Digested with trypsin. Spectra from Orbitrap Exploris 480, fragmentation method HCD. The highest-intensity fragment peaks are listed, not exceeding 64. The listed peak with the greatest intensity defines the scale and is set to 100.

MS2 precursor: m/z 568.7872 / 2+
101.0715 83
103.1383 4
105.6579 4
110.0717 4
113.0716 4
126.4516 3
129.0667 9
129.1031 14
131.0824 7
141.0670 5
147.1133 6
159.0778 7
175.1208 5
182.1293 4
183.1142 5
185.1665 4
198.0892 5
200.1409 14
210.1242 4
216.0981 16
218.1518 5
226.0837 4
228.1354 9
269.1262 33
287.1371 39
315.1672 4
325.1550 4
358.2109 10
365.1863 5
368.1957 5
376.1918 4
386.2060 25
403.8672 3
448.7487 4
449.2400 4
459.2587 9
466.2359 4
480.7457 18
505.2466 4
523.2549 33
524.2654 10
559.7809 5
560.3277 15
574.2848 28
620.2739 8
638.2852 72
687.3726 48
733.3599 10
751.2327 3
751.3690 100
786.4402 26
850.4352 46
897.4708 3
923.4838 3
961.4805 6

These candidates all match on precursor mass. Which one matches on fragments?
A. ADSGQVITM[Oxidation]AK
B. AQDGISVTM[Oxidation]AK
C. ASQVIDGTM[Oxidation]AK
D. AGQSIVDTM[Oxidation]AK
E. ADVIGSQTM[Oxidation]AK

Answer: C
Count the b and y ions that match: 4 for A, 4 for B, 12 for C, 5 for D and 4 for E.

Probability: 99%
Fragment assignments: 147.1133 is y(1), 218.1518 is y(2), 365.1863 is y(3), 466.2359 is y(4), 523.2549 is y(5), 638.2852 is y(6), 751.3690 is y(7), 376.1918 is y(7)²⁺, 850.4352 is y(8), 159.0778 is b(2), 287.1371 is b(3), 386.2060 is b(4), 129.1031 is y(1)-H2O, 200.1409 is y(2)-H2O, 459.2587 is y(5)-CH4SO, 505.2466 is y(5)-H2O, 574.2848 is y(6)-CH4SO, 620.2739 is y(6)-H2O, 687.3726 is y(7)-CH4SO, 733.3599 is y(7)-H2O, 786.4402 is y(8)-CH4SO, 961.4805 is y(9)-NH3, 480.7457 is y(9)-H2O²⁺, 524.2654 is y(10)-H2O²⁺, 141.0670 is b(2)-H2O, 269.1262 is b(3)-H2O, 368.1957 is b(4)-H2O, 131.0824 is a(2), 358.2109 is a(4), 559.7809 is precursor-H2O²⁺, 198.0892 is internal SQ-H2O, 216.0981 is internal SQ, 228.1354 is internal QV, 315.1672 is internal SQV, 101.0715 is Imm-Q